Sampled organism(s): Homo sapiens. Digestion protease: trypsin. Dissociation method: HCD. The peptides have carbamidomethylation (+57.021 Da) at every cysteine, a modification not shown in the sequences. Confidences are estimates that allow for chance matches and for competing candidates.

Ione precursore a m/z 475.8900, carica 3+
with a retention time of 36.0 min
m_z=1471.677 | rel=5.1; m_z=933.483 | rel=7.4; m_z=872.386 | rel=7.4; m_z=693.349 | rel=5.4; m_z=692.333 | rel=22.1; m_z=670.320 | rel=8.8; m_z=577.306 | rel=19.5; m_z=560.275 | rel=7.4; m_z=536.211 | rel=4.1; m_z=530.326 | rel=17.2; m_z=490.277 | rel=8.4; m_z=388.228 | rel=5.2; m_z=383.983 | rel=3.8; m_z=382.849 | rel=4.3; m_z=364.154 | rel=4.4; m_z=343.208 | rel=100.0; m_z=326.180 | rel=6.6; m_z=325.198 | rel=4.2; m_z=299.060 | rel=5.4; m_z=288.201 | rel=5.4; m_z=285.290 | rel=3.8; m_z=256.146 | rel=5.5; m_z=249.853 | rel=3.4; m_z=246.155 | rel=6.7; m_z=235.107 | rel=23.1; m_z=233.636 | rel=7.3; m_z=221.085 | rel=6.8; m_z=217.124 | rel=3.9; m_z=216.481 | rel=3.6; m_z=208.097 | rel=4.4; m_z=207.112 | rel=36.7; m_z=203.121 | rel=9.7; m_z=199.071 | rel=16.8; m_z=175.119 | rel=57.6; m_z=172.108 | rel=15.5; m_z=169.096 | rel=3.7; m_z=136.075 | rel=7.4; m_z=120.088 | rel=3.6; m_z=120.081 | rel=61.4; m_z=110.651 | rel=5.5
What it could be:
* MVDM(+15.99)LQDSFPAR, 0.65
* M(+15.99)VDMLQDSFPAR, 0.25
Protein match: Retinaldehyde-binding protein 1 (RLBP1, P12271)
Protein positions: 223-234
Protein's organism: Homo sapiens
Interpreted peaks for the leading candidate:
mz,ion
120.081,immonium F
169.096,int. PA
172.108,y3++
175.119,y1
203.121,a2
207.112,int. SF-CO
235.107,int. SF
246.155,y2
325.198,y3-H2O
326.180,y3-NH3
343.208,y3
490.277,y4
577.306,y5
670.320,b6-CH4SO
692.333,y6
872.386,b8-CH4SO
933.483,y8